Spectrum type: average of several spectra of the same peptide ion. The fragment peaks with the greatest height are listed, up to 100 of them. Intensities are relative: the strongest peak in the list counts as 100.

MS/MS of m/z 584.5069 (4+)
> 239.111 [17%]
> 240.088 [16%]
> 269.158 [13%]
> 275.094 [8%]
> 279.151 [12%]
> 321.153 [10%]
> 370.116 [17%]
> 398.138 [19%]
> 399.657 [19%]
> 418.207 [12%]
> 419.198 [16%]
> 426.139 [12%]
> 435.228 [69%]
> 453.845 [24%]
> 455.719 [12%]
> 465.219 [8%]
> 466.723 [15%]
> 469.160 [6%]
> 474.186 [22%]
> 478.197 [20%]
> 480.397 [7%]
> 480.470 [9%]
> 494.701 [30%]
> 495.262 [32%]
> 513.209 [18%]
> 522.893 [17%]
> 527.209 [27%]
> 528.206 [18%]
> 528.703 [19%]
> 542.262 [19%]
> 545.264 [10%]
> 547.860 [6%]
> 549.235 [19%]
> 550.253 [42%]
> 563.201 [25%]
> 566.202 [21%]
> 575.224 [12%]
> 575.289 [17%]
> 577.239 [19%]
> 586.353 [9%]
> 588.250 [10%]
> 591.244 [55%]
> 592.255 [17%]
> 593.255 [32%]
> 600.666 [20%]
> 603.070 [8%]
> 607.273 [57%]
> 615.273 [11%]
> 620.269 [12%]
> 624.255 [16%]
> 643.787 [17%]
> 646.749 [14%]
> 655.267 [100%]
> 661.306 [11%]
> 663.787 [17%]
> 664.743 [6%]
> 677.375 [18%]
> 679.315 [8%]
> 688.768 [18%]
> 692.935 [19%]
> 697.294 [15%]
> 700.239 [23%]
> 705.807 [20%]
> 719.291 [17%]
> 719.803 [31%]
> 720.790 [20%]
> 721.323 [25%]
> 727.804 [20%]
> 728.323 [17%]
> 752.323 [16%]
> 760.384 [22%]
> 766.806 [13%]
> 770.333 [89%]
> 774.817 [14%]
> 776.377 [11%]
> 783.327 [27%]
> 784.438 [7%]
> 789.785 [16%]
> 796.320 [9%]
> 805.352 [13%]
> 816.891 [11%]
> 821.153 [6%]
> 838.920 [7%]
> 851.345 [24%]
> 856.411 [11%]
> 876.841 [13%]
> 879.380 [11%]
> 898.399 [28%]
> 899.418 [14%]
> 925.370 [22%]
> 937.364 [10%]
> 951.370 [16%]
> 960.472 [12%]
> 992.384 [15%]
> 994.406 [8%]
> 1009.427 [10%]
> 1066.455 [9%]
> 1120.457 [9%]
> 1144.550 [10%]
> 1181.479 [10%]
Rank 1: [Acetyl]-MDHHHPQQQQQQYGDPYR (99%)
Mods: acetylation on the N-terminus
Chemical formula: C99H139N33O32S
Matched intensity: 41%
Order taken from the database: D2-H3, P6-Q7, P16-R18
Ion assignments: b10²⁺ at 655.267; y6 at 770.333; y3 at 435.228; y5 at 607.273; b9²⁺ at 591.244; y4 at 550.253; y7 at 898.399; b8²⁺ at 527.209; b12²⁺ at 783.327; b4 at 563.201; y17³⁺ at 721.323; b5 at 700.239; b7 at 925.370; y11²⁺ at 705.807; a3 at 398.138; b11²⁺ at 719.291; y6-H2O at 752.323; y11-NH3²⁺ at 697.294; b12-NH3²⁺ at 774.817; b10-NH3²⁺ at 646.749; y3-NH3 at 418.207; b3 at 426.139; y2-NH3 at 321.153; y8-NH3 at 1009.427; b9 at 1181.479

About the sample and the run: The sample material stems from Zea mays. Method used for fragmentation: CID.